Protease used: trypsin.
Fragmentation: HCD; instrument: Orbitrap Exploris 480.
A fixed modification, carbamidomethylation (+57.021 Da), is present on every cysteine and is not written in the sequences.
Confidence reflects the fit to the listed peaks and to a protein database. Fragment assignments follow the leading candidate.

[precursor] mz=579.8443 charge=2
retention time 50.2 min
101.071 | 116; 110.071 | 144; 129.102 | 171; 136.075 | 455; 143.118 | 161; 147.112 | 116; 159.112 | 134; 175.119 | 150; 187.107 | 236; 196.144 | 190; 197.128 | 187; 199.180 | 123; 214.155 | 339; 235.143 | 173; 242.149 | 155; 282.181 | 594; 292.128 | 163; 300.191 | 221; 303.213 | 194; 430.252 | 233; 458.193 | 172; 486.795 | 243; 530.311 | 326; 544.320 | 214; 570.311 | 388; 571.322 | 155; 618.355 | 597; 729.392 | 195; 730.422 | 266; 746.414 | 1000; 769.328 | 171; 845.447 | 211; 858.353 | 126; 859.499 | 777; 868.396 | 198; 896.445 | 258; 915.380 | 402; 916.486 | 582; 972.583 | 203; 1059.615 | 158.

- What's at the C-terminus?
  Lysine (K).

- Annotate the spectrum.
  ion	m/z
y1 +K	147.112
y2 +R	303.213
y5 +SID	618.355
y6 +Q	746.414
y7 +I	859.499
y7++	430.252
y8 +I	972.583
y8++	486.795
y9 +S	1059.615
y9++	530.311
b2 +VS	187.107
b3 +I	300.191
y1-H2O	129.102
y6-NH3	729.392
b3-H2O	282.181
a2	159.112
imm Q	101.071

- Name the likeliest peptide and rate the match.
  VSIIQSIDRK (0.99)
Likely co-fragmented peptide: QIADSVQQLR [z=2] - y1 175.119, b2 242.149, y4 544.320, y6 730.422, y7 845.447, y8 916.486